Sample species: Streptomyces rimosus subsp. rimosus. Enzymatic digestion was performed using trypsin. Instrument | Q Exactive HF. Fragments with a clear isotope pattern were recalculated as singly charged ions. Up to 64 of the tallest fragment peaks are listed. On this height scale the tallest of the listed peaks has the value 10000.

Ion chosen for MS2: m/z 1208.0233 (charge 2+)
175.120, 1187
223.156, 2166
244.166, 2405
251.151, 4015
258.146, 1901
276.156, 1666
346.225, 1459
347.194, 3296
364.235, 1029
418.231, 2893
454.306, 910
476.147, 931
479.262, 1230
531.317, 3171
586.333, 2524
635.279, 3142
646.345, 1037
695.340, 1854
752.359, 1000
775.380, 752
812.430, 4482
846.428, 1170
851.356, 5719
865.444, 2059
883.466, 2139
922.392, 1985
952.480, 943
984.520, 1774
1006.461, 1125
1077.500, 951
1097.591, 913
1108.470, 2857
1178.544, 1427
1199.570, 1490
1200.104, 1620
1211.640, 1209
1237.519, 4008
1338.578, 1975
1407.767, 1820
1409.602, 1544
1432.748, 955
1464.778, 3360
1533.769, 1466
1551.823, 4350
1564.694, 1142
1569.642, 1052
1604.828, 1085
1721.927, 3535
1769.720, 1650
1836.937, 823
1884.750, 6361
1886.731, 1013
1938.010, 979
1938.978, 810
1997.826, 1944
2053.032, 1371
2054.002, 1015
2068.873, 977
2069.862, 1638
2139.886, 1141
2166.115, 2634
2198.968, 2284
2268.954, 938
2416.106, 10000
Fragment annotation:
1884.750: b16
851.356: b7
1237.519: b10
347.194: y3
531.317: y5
635.279: b5
418.231: y4
1108.470: b9
2198.968: y19
922.392: b8
1338.578: b11
1997.826: b17
258.146: y2-H2O
276.156: y2
1769.720: b15
2069.862: b18 13C
1409.602: b12
1178.544: y11
846.428: y8
1564.694: y14
2139.886: b19
1006.461: y9
1569.642: b13
646.345: y6
2068.873: b18
1077.500: y10
2268.954: b20
476.147: internal-C[Carbamidomethyl]AED
775.380: y7
Matches:
1. TDRFDTDAWETAC[Carbamidomethyl]AEDLAAEK (prob. 99%)
Intensity explained: 46%; Cleavages seen: 16 of 20; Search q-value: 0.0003; Protein match: DUF5304 domain-containing protein (SRIMR7_30370, A0ABY3ZAA6); Species: Streptomyces rimosus; Residues whose order the peaks leave open: T1-D2, R3-D5, T6-D7